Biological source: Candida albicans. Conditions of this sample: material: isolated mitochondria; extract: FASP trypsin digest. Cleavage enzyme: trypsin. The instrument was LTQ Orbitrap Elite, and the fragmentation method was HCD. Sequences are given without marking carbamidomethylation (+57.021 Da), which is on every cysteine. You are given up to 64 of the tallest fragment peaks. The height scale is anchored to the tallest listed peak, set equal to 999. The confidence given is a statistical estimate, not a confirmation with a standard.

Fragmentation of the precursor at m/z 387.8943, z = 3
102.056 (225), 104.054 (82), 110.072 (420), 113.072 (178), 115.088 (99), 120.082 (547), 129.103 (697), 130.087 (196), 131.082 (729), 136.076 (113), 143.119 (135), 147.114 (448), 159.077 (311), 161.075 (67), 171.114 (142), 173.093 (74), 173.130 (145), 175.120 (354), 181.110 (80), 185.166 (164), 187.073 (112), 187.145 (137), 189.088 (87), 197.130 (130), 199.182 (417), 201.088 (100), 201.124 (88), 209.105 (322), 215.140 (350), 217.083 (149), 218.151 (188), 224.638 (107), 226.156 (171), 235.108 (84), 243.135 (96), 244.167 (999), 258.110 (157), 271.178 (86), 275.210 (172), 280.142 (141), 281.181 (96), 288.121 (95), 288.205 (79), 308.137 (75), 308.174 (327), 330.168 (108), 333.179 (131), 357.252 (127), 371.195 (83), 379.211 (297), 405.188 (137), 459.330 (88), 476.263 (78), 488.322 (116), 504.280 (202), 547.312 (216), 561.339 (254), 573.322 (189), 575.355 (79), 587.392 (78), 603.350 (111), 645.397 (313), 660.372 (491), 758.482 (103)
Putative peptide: VAHAPLSELPK
Match probability: 99%
Formula: C53H88N14O15
Error: +4.9 ppm
Explained intensity: 36%
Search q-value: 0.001
Organism: Candida albicans
Neutral mass: 1160.661 Da
Cleavage: one end was not made by the enzyme
Order not shown by the fragments: V1-A2, S7-E8
Peaks accounted for: y1 (147.114), y2 (244.167), y3 (357.252), y5 (573.322), b2 (171.114), b3 (308.174), b4 (379.211), b5 (476.263), y1-H2O (129.103), y1-NH3 (130.087), y2-H2O (226.156), a2 (143.119), int AHA (280.142), int LSE (330.168), imm(E) (102.056), imm(H) (110.072)